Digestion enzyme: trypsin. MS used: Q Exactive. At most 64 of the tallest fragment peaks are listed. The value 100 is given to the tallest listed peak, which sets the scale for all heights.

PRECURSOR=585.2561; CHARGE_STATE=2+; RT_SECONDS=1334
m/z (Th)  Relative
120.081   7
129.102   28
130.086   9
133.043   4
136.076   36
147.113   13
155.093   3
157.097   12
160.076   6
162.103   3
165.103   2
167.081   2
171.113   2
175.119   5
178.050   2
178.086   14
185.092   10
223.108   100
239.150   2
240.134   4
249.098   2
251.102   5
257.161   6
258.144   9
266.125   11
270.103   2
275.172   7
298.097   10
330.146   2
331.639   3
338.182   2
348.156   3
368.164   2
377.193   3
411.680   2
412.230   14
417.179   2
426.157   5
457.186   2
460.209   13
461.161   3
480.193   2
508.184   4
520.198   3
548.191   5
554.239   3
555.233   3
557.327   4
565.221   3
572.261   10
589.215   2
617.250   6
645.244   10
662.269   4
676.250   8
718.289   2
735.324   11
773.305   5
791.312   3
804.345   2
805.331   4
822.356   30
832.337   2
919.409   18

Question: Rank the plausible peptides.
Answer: SYPSYC[Carbamidomethyl]HQK
Est. probability: 0.99

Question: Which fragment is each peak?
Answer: {"y1-H2O+": 129.102, "y1-NH3+": 130.086, "Imm-C(cam)": 133.043, "Imm-Y": 136.076, "y1+": 147.113, "internal-PS-CO": 157.097, "internal-PS-H2O": 167.081, "internal-PS": 185.092, "a2+": 223.108, "b2+": 251.102, "y2-H2O+": 257.161, "y2-NH3+": 258.144, "internal-HQ": 266.125, "internal-C[Carbamidomethyl]H-CO": 270.103, "y2+": 275.172, "internal-C[Carbamidomethyl]H": 298.097, "b3-H2O+": 330.146, "b3+": 348.156, "y5++": 368.164, "y6++": 411.680, "y3+": 412.230, "b4-H2O+": 417.179, "internal-C[Carbamidomethyl]HQ": 426.157, "y7++": 460.209, "internal-YC[Carbamidomethyl]H": 461.161, "internal-PSYC[Carbamidomethyl]": 508.184, "internal-SYC[Carbamidomethyl]H": 548.191, "y4-NH3+": 555.233, "y4+": 572.261, "internal-YC[Carbamidomethyl]HQ": 589.215, "internal-PSYC[Carbamidomethyl]H": 645.244, "y5+": 735.324, "internal-PSYC[Carbamidomethyl]HQ": 773.305, "y6-H2O+": 804.345, "y6-NH3+": 805.331, "y6+": 822.356, "y7+": 919.409}

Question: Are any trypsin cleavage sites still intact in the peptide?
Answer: The peptide contains none.

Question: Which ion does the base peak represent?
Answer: m/z 223.108 is identified as a2+, representing the first 2 residues (SY), charge 1+, minus CO.

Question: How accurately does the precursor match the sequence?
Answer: Calculation gives m/z 585.2558, hence an error of +0.4 ppm.